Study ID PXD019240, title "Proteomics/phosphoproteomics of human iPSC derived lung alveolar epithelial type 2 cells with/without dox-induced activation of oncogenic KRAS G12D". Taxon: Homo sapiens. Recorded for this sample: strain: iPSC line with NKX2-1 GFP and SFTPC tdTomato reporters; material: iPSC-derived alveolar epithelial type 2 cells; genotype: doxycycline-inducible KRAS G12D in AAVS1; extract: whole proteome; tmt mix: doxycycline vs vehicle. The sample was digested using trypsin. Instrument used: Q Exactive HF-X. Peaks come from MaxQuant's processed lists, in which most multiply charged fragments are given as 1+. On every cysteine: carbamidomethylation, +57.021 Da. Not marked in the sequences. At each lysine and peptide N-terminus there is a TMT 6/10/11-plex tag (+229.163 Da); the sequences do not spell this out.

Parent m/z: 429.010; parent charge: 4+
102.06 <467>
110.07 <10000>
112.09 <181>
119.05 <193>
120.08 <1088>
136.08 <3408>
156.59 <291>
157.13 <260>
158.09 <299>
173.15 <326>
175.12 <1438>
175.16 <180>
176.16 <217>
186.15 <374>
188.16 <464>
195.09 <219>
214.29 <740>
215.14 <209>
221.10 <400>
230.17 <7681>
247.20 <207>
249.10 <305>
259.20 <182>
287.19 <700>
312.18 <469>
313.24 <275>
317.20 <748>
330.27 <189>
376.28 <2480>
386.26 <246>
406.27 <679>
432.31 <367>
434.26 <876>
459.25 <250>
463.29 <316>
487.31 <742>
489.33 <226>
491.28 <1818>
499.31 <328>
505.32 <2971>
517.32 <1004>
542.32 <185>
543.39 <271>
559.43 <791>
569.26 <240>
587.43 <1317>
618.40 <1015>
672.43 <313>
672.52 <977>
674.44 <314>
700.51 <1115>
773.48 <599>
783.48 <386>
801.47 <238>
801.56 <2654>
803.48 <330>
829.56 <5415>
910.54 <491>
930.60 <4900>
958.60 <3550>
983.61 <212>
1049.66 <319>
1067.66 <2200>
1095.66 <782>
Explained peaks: 110.07 imm(H); 112.09 imm(R-NH3); 158.09 y1-NH3; 175.12 y1; 230.17 tag ion; 317.20 b1; 489.33 a3; 499.31 b3-H2O; 517.32 b3; 542.32 y8^2; 783.48 y5
Best candidate: SLSLSNVKGHGR
Probability: 0.90
Calculated mass: 1712.0099 Da
Intensity explained: 31%
Bonds covered: 5 of 11
Source protein: Trinucleotide repeat-containing gene 18 protein (TNRC18, O15417)
Residues: 710-721
Residues whose order the peaks leave open: L2-S3, S5-V7, K8-G11